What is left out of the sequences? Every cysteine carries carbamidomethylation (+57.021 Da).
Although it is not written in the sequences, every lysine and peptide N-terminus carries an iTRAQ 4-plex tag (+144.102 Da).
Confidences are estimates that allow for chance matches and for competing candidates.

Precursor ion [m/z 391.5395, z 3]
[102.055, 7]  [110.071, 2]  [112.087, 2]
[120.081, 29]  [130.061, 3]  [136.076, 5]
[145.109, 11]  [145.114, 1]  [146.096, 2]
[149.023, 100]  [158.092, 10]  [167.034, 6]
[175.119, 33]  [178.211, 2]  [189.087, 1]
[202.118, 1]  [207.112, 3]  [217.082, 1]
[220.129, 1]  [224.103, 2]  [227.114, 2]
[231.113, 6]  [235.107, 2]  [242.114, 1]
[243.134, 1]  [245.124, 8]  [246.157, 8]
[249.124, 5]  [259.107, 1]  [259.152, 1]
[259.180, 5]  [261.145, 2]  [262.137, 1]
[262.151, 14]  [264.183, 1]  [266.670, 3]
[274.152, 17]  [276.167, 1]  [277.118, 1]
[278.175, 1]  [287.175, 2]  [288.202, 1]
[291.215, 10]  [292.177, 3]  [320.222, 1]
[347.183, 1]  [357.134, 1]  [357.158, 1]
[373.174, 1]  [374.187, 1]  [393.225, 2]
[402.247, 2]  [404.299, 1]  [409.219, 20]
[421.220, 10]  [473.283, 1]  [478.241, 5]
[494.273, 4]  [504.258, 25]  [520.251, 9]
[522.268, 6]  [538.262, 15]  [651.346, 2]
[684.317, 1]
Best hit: EFTLEFSR (near certain)
Modified residues: only the fixed ones; Molecular formula: C51[13C]3H81N12[15N]O16; Error: -2.4 ppm; Explained intensity: 58%; Backbone bonds with an ion: 7 of 7; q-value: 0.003; Observed mass: 1171.597 Da; Order not shown by the fragments: none
Fragment assignments: 175.119 [y1]; 120.081 [imm(F)]; 504.258 [b3-H2O]; 409.219 [y3]; 274.152 [b1]; 538.262 [y4]; 262.151 [y2]; 145.109 [intact tag]; 421.220 [b2]; 158.092 [y1-NH3]; 520.251 [y4-H2O]; 245.124 [y2-NH3]; 246.157 [a1]; 102.055 [imm(E)]; 231.113 [int FT-H2O]; 522.268 [b3]; 249.124 [int FT]; 494.273 [a3]; 207.112 [int FS-CO]; 393.225 [a2]; 235.107 [int FS]; 112.087 [imm(R-NH3)]; 651.346 [y5]; 259.107 [int EF-H2O]; 277.118 [int EF]; 243.134 [int LE]

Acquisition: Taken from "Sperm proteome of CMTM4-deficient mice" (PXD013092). Sample source (organism): Mus musculus. Sample details: material: sperm; itraq mix: Cmtm4 knockout and wild type. The digesting enzyme was trypsin. The spectra were recorded on Q Exactive.